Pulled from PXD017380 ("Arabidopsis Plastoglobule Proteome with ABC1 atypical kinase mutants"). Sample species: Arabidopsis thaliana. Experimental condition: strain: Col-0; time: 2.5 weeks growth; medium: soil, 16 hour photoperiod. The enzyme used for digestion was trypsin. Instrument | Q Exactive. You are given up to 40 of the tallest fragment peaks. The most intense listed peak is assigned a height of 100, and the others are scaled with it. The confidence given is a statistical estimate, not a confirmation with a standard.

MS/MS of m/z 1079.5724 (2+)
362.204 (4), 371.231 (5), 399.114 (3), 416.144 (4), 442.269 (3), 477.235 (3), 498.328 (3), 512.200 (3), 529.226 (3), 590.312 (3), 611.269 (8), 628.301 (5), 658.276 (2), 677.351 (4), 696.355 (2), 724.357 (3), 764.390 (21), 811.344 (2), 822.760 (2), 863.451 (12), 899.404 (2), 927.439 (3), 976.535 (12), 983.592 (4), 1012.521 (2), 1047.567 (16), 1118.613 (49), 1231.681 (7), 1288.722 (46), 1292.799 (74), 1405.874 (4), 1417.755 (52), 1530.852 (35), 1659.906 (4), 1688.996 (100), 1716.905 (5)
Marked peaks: 362.204: y4; 477.235: y5 +D; 590.312: y6 +L; 677.351: y7 +S; 764.390: y8 +S; 863.451: y9 +V; 976.535: y10 +L; 1047.567: y11 +A; 1118.613: y12 +A; 1231.681: y13 +I; 1288.722: y14 +G; 1417.755: y15 +E; 1530.852: y16 +I; 1659.906: y17 +E; 1716.905: y18 +G; 628.301: b6; 927.439: b9 +IEG; 611.269: b6-NH3; 724.357: b7-NH3; 416.144: int DNGE
Sequences that fit: {"VLDNGEIEGIAALVSSLDSAGK": "99%"}
Mods: none
Calculated monoisotopic mass: 2157.1165 Da
Bonds covered: 15 of 21
Observed mass: 2157.130 Da
Residues whose order the peaks leave open: V1-N4, S19-K22
Probable second peptide in the scan: IVTGVPDAIPVIGSPLVELLR, charge 2, m/z 1079.65; its peaks: 371.231: b4; 983.592: y9; 1292.799: y12; 1688.996: y16